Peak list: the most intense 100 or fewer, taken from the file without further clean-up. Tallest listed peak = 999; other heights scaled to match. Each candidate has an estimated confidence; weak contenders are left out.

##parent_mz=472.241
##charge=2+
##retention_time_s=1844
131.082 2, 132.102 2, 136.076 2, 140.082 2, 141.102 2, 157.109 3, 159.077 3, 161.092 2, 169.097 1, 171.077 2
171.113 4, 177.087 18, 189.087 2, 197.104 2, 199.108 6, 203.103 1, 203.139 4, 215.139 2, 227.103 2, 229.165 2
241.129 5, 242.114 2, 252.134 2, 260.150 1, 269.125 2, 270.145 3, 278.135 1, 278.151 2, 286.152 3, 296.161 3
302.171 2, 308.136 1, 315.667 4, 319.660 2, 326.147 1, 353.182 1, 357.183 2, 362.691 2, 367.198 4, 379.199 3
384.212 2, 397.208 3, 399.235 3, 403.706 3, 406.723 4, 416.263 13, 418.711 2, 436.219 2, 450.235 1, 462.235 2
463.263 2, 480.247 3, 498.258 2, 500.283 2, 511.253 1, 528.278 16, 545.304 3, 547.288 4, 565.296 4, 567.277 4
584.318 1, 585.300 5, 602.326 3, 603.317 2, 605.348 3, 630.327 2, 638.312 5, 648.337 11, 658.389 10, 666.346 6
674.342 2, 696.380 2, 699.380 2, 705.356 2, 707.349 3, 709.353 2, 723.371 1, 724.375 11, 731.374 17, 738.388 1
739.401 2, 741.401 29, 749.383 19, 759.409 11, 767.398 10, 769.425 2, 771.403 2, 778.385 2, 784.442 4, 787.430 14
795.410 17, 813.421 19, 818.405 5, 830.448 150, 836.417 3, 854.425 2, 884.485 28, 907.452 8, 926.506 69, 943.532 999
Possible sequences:
1. TPAPPTTTSA (0.60)
2. none of these (0.40)
Measured neutral mass: 942.467 Da
What each peak is:
177.087,y2
278.135,y3
674.342,y7
199.108,b2
270.145,b3
367.198,b4
565.296,b6
666.346,b7
767.398,b8
854.425,b9
159.077,y2-H2O
252.134,b3-H2O
547.288,b6-H2O
648.337,b7-H2O
749.383,b8-H2O
836.417,b9-H2O
171.113,a2
739.401,a8

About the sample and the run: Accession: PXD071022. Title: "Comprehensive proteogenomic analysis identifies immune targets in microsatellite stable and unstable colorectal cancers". The sample is from Homo sapiens. Experimental condition: material: primary tumor tissue (large intestine); clinical group: mucinous adenocarcinoma; extract: HLA class I peptides (W6/32 immunoprecipitation). Protease digestion: not performed. Tandem mass spectra were obtained on Orbitrap Ascend.